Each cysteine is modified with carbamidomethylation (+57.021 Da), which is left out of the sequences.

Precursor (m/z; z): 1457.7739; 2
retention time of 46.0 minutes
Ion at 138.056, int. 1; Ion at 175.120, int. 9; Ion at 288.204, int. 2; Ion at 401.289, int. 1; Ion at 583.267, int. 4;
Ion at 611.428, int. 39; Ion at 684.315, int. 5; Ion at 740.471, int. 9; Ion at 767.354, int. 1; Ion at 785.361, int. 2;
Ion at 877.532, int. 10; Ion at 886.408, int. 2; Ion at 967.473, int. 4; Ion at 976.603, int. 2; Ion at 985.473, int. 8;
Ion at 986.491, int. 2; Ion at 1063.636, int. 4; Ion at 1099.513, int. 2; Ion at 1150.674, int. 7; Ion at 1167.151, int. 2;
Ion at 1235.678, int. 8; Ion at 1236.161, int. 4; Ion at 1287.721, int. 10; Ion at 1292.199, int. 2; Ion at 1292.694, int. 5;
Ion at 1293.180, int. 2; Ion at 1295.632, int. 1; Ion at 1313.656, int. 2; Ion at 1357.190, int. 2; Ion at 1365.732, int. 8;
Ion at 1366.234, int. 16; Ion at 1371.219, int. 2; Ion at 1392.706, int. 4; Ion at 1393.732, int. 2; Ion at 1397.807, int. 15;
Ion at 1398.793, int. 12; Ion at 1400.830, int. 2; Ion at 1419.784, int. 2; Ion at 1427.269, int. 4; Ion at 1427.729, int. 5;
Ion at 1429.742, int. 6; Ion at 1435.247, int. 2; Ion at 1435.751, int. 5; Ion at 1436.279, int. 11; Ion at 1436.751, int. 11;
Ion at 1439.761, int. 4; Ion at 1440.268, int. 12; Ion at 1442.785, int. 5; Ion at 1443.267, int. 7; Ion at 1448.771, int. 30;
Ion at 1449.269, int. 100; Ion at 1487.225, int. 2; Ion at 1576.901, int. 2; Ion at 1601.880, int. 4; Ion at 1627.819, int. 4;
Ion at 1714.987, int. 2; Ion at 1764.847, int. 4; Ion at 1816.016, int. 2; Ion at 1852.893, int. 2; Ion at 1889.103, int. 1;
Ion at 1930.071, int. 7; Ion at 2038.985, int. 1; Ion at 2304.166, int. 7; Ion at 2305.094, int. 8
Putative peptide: SPFNHTTTVNTINSIHSSVHEPLLIR
ID confidence: confident, 99%
Monoisotopic mass: 2913.5097 Da
Error: +8.1 ppm
Intensity explained: 66%
Bond coverage: 21 of 25
From protein: Leucine-rich repeat-containing protein 4C (LRRC4C, Q9HCJ2)
Organism: Homo sapiens
Measured neutral mass: 2913.533 Da
Order not shown by the fragments: S1-P2, N4-H5, N13-S14, P22-L23
Fragment annotation: y1 175.120 | y2 288.204 | y3 401.289 | y5 611.428 | y6 740.471 | y7 877.532 | y8 976.603 | y9 1063.636 | y10 1150.674 | y11 1287.721 | y12 1400.830 | y14 1601.880 | y15 1714.987 | y16 1816.016 | y17 1930.071 | y23 2+ 1292.199 | y24 2+ 1365.732 | b5 583.267 | b6 684.315 | b7 785.361 | b8 886.408 | b9 985.473 | b10 1099.513 | b12 1313.656 | b15 1627.819 | b7-H2O 767.354 | b9-H2O 967.473 | b12-H2O 1295.632 | precursor-H2O 2+ 1448.771 | precursor-NH3 2+ 1449.269 | y23 2+ isotope 1292.694 | y24 2+ isotope 1366.234

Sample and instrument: Organism: Homo sapiens. The digesting enzyme was trypsin. Method used for fragmentation: HCD.